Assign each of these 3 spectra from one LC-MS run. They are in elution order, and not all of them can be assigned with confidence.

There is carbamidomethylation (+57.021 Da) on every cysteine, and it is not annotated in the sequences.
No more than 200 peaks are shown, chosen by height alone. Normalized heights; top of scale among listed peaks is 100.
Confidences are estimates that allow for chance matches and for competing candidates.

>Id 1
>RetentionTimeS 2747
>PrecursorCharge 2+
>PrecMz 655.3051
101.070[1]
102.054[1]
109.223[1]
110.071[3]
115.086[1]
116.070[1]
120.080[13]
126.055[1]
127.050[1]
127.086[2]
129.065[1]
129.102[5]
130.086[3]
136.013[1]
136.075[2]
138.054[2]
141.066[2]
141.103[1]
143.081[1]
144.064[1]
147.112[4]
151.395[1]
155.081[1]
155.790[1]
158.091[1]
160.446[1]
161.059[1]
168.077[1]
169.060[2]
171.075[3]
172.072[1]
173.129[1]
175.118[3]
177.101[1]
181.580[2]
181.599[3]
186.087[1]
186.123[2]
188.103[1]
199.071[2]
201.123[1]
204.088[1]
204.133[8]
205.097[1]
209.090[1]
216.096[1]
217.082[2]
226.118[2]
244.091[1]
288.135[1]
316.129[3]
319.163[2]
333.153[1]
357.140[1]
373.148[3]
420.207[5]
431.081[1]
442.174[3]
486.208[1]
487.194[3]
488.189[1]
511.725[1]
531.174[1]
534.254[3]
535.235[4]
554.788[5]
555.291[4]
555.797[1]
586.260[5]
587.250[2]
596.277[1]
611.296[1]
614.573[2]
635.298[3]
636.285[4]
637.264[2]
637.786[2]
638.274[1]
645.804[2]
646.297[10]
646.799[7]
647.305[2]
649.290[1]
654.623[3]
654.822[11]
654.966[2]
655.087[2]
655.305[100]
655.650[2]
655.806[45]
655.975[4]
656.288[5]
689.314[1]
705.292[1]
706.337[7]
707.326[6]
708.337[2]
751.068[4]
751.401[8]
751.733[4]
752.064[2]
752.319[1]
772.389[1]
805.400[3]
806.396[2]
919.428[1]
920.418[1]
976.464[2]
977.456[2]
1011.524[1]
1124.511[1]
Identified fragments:
y1	147.112
y2	204.133
y3	319.163
y4	420.207
y5	534.254
y6	635.298
y7	706.337
y8	805.400
y9	920.418
y10	977.456
y11	1124.511
b2	186.087
b3	333.153
y1-H2O	129.102
y1-NH3	130.086
y2-H2O	186.123
y7-NH3	689.314
b2-H2O	168.077
b2-NH3	169.060
b3-NH3	316.129
b4-NH3	373.148
b5-H2O	487.194
b6-H2O	586.260
b6-NH3	587.250
a1	101.070
a2	158.091
parent-H2O 2+	646.297
parent 2+	655.305
GF-CO internal	177.101
TN-CO internal	188.103
TD-H2O internal	199.071
GF internal	205.097
TN internal	216.096
TD internal	217.082
Imm-F	120.080
parent-H2O 2+ isotope	646.799
parent-H2O 2+ 2nd isotope	647.305
parent 2+ isotope	655.806
Likeliest peptide: QGFGN[Deamidated]VATNTDGK
Assignment confidence: 60%
Runners-up: QGFGNVATN[Deamidated]TDGK (prob. 35%)
Protein: Fibrinogen beta chain (FGB, P02675)

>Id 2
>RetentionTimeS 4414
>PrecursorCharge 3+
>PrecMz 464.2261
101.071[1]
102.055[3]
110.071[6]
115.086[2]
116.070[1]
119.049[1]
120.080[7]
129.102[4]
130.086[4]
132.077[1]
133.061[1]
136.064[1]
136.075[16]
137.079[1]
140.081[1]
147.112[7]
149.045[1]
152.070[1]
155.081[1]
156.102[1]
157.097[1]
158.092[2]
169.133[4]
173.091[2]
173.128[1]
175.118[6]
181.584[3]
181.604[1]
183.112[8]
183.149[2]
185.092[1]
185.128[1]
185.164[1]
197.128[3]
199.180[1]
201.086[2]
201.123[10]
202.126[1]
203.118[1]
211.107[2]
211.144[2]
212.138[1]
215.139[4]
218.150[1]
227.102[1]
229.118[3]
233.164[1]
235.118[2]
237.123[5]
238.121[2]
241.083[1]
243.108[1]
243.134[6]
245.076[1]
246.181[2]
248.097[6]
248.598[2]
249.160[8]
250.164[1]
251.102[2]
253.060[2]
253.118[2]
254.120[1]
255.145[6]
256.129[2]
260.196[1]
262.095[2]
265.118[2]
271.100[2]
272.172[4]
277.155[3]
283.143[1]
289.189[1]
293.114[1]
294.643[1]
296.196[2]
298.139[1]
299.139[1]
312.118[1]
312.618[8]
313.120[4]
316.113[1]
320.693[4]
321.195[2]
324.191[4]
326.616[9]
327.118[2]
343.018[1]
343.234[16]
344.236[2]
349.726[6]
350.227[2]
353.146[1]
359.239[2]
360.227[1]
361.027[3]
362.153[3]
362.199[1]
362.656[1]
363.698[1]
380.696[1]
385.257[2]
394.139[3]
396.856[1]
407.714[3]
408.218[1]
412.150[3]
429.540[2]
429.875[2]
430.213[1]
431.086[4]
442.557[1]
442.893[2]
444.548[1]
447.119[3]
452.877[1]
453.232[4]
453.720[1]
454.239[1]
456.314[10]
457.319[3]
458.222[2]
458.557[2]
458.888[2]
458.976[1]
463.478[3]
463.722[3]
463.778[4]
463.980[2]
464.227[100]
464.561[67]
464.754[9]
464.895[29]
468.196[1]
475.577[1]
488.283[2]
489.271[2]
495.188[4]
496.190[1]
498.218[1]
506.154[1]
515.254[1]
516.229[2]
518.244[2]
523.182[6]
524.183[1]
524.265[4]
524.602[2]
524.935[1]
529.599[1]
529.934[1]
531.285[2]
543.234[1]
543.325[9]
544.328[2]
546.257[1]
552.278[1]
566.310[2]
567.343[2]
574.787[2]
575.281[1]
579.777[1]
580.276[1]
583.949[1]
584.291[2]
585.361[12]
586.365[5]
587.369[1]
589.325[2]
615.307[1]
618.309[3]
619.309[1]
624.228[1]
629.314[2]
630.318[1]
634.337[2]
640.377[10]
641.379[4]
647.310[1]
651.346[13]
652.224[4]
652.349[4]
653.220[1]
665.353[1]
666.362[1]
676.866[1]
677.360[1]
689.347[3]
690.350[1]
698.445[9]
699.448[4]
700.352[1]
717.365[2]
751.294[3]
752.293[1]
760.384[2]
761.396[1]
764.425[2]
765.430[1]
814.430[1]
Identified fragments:
y1	175.118
y2	272.172
y3	385.257
y5	543.325
y6	640.377
y6 2+	320.693
y9 2+	518.244
y10 2+	574.787
b2	243.108
b4	523.182
b5	652.224
b6	751.294
y1-NH3	158.092
y2-NH3	255.145
b4-NH3	506.154
a4	495.188
a5	624.228
parent-H2O 3+	458.222
parent 3+	464.227
Imm-Q	101.071
Imm-E	102.055
y6 2+ isotope	321.195
parent-H2O 3+ isotope	458.557
parent-H2O 3+ 2nd isotope	458.888
parent 3+ isotope	464.561
parent 3+ 2nd isotope	464.895
a4 isotope	496.190
b4 isotope	524.183
y5 isotope	544.328
y6 isotope	641.379
b6 isotope	752.293
Likeliest peptide: NQLEEVPSALPR + a calcium ion in place of two protons (+37.947 Da) (site open)
Assignment confidence: 90%
Protein: Prolargin (PRELP, P51888)

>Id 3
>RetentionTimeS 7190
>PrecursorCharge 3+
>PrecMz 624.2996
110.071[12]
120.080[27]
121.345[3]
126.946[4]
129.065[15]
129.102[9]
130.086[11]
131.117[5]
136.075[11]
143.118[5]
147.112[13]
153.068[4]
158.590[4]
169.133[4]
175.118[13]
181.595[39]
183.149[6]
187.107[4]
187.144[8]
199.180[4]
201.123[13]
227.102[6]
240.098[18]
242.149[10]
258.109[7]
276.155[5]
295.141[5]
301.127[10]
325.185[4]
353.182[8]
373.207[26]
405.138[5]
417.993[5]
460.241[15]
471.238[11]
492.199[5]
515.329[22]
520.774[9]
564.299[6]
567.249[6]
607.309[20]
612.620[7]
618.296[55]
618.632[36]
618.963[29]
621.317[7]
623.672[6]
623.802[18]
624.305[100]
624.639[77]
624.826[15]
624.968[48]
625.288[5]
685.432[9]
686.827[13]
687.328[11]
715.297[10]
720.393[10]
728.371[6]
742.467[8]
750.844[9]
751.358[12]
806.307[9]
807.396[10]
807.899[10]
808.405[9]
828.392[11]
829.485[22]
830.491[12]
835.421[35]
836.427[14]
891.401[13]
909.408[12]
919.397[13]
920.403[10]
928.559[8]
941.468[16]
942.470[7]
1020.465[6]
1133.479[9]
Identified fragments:
y1	147.112
y2	276.155
y3	373.207
y3 2+	187.107
y4	460.241
y5	607.309
y6	720.393
y7	835.421
y12 2+	686.827
y13 2+	750.844
y14 2+	807.396
b2	258.109
y1-H2O	129.102
y1-NH3	130.086
b2-H2O	240.098
b3-H2O	353.182
b7-H2O	806.307
b8-H2O	919.397
b10-H2O	1133.479
parent-H2O 3+	618.296
PE internal	227.102
QL internal	242.149
Imm-F	120.080
parent-H2O 3+ isotope	618.632
parent-H2O 3+ 2nd isotope	618.963
y12 2+ isotope	687.328
y14 2+ isotope	807.899
y14 2+ 2nd isotope	808.405
y7 isotope	836.427
b8-H2O isotope	920.403
Likeliest peptide: EQLQDMGLVDLFSPEK + a sodium ion in place of a proton (+21.982 Da) (site open)
Assignment confidence: 90%
Protein: Antithrombin-III (SERPINC1, P01008)

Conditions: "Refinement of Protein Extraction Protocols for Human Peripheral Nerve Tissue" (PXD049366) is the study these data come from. Sample source (organism): Homo sapiens. Protein digestion was performed with trypsin. MS/MS on Orbitrap Eclipse, fragmentation by HCD.